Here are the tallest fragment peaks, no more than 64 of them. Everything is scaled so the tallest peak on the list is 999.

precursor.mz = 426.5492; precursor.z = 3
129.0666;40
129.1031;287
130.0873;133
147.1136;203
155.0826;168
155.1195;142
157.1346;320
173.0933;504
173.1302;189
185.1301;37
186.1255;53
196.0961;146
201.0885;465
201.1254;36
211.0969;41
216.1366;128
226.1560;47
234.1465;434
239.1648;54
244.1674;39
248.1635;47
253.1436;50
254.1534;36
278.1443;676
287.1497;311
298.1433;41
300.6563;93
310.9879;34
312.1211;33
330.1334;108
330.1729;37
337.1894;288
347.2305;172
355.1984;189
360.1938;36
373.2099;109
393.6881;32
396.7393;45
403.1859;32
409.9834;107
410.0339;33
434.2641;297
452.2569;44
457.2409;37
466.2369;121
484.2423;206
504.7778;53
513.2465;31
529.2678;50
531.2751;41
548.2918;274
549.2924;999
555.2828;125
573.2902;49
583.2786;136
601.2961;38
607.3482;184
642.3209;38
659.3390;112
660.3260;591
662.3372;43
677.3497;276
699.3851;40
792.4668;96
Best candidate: AEEASLQDSLSK
Posterior probability: 99%
PTMs: none; Elemental formula: C52H88N14O23; Theoretical neutral mass: 1276.6147 Da; Bond coverage: 8 of 11; Observed mass: 1276.626 Da; Order taken from the database: A1-E2, A4-L6
Ion assignments: 129.1031 -> y1-H2O; 130.0873 -> y1-NH3; 147.1136 -> y1; 173.0933 -> a2; 173.1302 -> internal SL-CO; 201.0885 -> b2; 201.1254 -> internal SL; 216.1366 -> y2-H2O; 234.1465 -> y2; 312.1211 -> b3-H2O; 330.1334 -> b3; 330.1729 -> y6-H2O++; 347.2305 -> y3; 403.1859 -> internal DSLS; 434.2641 -> y4; 549.2924 -> y5; 583.2786 -> b6-H2O; 659.3390 -> y6-H2O; 660.3260 -> y6-NH3; 677.3497 -> y6

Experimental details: Biological source: Homo sapiens. Protein digestion was performed with trypsin. Spectra were acquired by HCD fragmentation.